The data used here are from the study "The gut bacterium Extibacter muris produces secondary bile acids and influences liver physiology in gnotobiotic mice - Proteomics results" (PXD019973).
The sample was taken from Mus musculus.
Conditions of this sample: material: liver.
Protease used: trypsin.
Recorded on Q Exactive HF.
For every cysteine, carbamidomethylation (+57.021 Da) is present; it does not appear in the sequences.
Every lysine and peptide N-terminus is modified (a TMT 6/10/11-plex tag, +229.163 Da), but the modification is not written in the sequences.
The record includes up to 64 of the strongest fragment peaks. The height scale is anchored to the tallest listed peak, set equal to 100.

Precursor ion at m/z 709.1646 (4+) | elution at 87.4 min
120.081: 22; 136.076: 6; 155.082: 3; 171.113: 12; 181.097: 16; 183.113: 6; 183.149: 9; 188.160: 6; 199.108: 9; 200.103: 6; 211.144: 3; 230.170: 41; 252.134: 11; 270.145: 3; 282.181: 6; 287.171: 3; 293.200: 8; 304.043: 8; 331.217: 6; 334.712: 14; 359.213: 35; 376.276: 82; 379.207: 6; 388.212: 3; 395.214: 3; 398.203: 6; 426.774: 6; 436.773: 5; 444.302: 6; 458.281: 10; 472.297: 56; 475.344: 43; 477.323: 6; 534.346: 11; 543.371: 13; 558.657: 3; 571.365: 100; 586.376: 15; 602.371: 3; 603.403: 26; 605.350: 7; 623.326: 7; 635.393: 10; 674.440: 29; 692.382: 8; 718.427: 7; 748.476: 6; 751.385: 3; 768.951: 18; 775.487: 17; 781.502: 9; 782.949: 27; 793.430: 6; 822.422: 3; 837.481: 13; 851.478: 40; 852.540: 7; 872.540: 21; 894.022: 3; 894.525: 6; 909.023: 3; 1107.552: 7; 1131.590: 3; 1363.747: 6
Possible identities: {"ELVPIAAQLDREHLFPTAQVK": "99%"}
PTMs: only the fixed ones; Molecular formula: C124[13C]8H215N31[15N]2O35; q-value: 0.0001; Source protein: Short-chain specific acyl-CoA dehydrogenase, mitochondrial (Acads, Q07417); Species: Mus musculus; Precursor neutral mass: 2832.629 Da; Order not fixed by the main ion series: P4-I5, A7-R11, L14-F15
Marked peaks: 376.276 y1, 475.344 y2, 603.403 y3, 674.440 y4, 775.487 y5, 872.540 y6, 436.773 y6++, 359.213 b1, 472.297 b2, 571.365 b3, 781.502 b5, 852.540 b6, 718.427 b11++, 782.949 b12++, 851.478 b13++, 586.376 y3-NH3, 768.951 y11-H2O++, 331.217 a1, 444.302 a2, 543.371 a3, 171.113 int. PT-CO, 181.097 int. PT-H2O, 183.149 int. PI-CO, 199.108 int. PT, 200.103 int. AQ, 211.144 int. PI, 252.134 int. PTA-H2O, 270.145 int. PTA, 282.181 int. PIA, 398.203 int. PTAQ, 120.081 imm. F, 230.170 cleaved tag